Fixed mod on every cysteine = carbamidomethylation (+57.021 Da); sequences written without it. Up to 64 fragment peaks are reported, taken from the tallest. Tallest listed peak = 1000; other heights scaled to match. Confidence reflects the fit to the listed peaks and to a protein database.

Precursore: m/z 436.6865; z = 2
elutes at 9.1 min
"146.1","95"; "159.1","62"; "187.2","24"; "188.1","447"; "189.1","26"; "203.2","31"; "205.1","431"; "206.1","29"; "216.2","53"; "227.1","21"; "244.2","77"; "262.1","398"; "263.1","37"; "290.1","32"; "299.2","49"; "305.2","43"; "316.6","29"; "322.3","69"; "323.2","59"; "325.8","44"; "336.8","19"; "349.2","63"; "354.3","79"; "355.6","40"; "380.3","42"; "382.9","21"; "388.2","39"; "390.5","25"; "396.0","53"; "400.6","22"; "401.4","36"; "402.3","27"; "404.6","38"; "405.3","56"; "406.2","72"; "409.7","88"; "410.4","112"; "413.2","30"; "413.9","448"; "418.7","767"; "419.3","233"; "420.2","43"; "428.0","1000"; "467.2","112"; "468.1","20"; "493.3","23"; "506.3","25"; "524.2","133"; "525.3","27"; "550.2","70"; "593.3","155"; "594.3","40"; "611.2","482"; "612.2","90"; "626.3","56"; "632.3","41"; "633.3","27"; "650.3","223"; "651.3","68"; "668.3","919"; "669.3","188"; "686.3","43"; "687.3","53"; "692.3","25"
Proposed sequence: GQHGSGSGW (confident)
Modifications: none | Formula: C36H49N13O13 | Calculated monoisotopic mass: 871.3573 Da | Precursor mass error: +1.3 ppm | Share of listed intensity explained: 55% | Cleavages seen: 7 of 8 | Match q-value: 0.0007 | Protein's organism: Homo sapiens | Stretches of unproven order: G1-Q2
Ions assigned:
159.1 → imm. W
205.1 → y1
244.2 → y2-H2O
262.1 → y2
305.2 → b3-H2O
349.2 → y3
380.3 → b4
388.2 → y4-H2O
406.2 → y4
428.0 → p-H2O²⁺
467.2 → b5
468.1 → b5+i
493.3 → y5
506.3 → b6-H2O
524.2 → b6
525.3 → b6+i
550.2 → y6
593.3 → b7-H2O
611.2 → b7
612.2 → b7+i
650.3 → b8-H2O
668.3 → b8
687.3 → y7

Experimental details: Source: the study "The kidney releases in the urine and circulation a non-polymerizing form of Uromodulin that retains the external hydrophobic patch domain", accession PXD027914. Sample origin: Homo sapiens. Recorded for this sample: method: Orbitrap Fusion Lumos, chymotrypsin digest, CID. The peptides come from proteins digested with chymotrypsin. Ions fragmented via CID. Fragment m/z values are accurate only to about 0.5.